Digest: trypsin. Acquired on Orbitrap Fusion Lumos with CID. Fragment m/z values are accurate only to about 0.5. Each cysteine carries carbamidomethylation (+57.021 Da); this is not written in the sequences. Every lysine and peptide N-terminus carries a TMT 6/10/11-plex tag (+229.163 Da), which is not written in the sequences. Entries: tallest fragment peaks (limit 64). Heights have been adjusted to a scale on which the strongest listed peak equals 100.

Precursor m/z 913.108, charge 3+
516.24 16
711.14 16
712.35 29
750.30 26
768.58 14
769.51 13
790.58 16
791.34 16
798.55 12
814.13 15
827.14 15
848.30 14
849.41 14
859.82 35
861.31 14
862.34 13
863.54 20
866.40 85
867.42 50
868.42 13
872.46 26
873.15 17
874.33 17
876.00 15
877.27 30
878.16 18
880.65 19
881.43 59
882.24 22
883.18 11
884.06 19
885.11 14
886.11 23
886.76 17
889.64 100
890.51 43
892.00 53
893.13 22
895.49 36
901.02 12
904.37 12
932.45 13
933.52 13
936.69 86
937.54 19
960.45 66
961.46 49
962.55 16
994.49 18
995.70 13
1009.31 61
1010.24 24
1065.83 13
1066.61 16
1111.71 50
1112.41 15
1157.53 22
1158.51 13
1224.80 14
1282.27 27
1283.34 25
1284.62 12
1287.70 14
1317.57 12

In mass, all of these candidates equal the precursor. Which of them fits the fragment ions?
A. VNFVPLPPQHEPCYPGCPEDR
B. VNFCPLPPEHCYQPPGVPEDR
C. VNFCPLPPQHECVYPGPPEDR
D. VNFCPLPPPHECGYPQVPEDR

B: VNFCPLPPEHCYQPPGVPEDR.

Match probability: 0.99
Fragment annotation: 516.24 [y4]; 750.30 [b4]; 863.54 [b12-H2O²⁺]; 866.40 [y8]; 867.42 [y8 13C]; 872.46 [b12²⁺]; 889.64 [y15²⁺]; 932.45 [a6]; 936.69 [b13²⁺]; 960.45 [b6]; 961.46 [b6 13C]; 994.49 [y9 or y17²⁺]; 1111.71 [b17²⁺]; 1157.53 [y10]; 1158.51 [y10 13C]; 1224.80 [b19²⁺]; 1282.27 [b20²⁺]; 1317.57 [y11]